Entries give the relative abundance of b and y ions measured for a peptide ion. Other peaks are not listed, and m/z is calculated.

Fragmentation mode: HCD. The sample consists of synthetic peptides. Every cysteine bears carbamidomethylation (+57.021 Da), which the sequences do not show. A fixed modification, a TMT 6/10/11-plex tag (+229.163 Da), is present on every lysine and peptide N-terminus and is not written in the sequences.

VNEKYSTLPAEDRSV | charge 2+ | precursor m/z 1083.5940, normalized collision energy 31
add_peak(329.239, 31) b1
add_peak(361.219, 100) y3
add_peak(443.282, 13) b2
add_peak(476.246, 70) y4
add_peak(572.324, 24) b3
add_peak(605.289, 5) y5
add_peak(697.408, 19) b8^2+
add_peak(773.379, 69) y7
add_peak(781.453, 5) b10^2+
add_peak(797.936, 35) y12^2+
add_peak(845.974, 5) b11^2+
add_peak(862.457, 10) y13^2+
add_peak(886.463, 17) y8
add_peak(903.488, 9) b12^2+
add_peak(919.478, 37) y14^2+
add_peak(929.582, 24) b4
add_peak(981.538, 45) b13^2+
add_peak(987.511, 26) y9
add_peak(1025.054, 21) b14^2+
add_peak(1092.645, 21) b5
add_peak(1179.677, 12) b6
add_peak(1237.606, 17) y11
add_peak(1280.725, 16) b7
add_peak(1393.809, 43) b8
add_peak(1594.864, 8) y12
add_peak(1690.942, 9) b11
add_peak(1805.969, 18) b12

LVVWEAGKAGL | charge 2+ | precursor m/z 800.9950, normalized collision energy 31
add_peak(343.254, 83) b1
add_peak(442.323, 100) b2
add_peak(541.391, 95) b3
add_peak(617.418, 8) y4
add_peak(671.418, 63) b8^2+
add_peak(674.440, 29) y5
add_peak(706.937, 62) b9^2+
add_peak(727.470, 31) b4
add_peak(735.448, 34) b10^2+
add_peak(745.477, 59) y6
add_peak(856.513, 43) b5
add_peak(874.520, 36) y7
add_peak(927.550, 18) b6
add_peak(984.572, 7) b7
add_peak(1060.599, 62) y8
add_peak(1159.667, 58) y9
add_peak(1258.736, 39) y10

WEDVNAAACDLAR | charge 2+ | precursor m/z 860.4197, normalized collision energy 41
add_peak(175.119, 100) y1
add_peak(246.156, 16) y2
add_peak(359.240, 99) y3
add_peak(416.250, 29) b1
add_peak(474.267, 10) y4
add_peak(545.292, 23) b2
add_peak(634.298, 5) y5
add_peak(660.319, 90) b3
add_peak(705.335, 6) y6
add_peak(759.387, 24) b4
add_peak(776.372, 8) y7
add_peak(847.409, 7) y8
add_peak(873.430, 34) b5
add_peak(944.468, 20) b6
add_peak(961.452, 6) y9
add_peak(1015.505, 11) b7
add_peak(1060.520, 22) y10
add_peak(1086.542, 4) b8
add_peak(1175.547, 5) y11
add_peak(1304.590, 5) y12
add_peak(1361.599, 3) b10

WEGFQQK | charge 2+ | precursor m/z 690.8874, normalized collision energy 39
add_peak(376.276, 100) y1
add_peak(416.250, 94) b1
add_peak(504.334, 71) y2
add_peak(545.292, 91) b2
add_peak(602.314, 44) b3
add_peak(632.393, 41) y3
add_peak(749.382, 47) b4
add_peak(779.461, 18) y4
add_peak(836.483, 71) y5
add_peak(877.441, 38) b5
add_peak(965.525, 53) y6
add_peak(1005.499, 21) b6

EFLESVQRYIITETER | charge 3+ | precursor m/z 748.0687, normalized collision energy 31
add_peak(175.119, 1) y1
add_peak(748.408, 100) b4
add_peak(919.498, 1) b13^2+
add_peak(1034.544, 2) b15^2+

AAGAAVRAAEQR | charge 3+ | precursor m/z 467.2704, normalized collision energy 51
add_peak(175.119, 97) y1
add_peak(301.207, 36) b1
add_peak(303.178, 68) y2
add_peak(372.244, 27) b2
add_peak(413.758, 19) b7^2+
add_peak(429.266, 91) b3
add_peak(432.220, 5) y3
add_peak(449.277, 5) b8^2+
add_peak(484.796, 3) b9^2+
add_peak(500.303, 100) b4
add_peak(503.257, 14) y4
add_peak(550.302, 2) y11^2+
add_peak(571.340, 54) b5
add_peak(574.294, 32) y5
add_peak(670.409, 10) b6

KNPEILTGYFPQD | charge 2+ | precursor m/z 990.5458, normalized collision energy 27
add_peak(262.103, 5) y2
add_peak(359.156, 100) y3
add_peak(506.225, 24) y4
add_peak(577.371, 6) b6^2+
add_peak(587.428, 4) b1
add_peak(627.895, 8) b7^2+
add_peak(656.405, 19) b8^2+
add_peak(701.471, 7) b2
add_peak(737.937, 58) b9^2+
add_peak(811.471, 77) b10^2+
add_peak(827.357, 3) y7
add_peak(859.998, 3) b11^2+
add_peak(924.027, 13) b12^2+
add_peak(927.566, 5) b4
add_peak(1040.651, 7) b5
add_peak(1153.734, 9) b6
add_peak(1254.782, 6) b7
add_peak(1311.804, 4) b8
add_peak(1474.867, 17) b9
add_peak(1621.935, 21) b10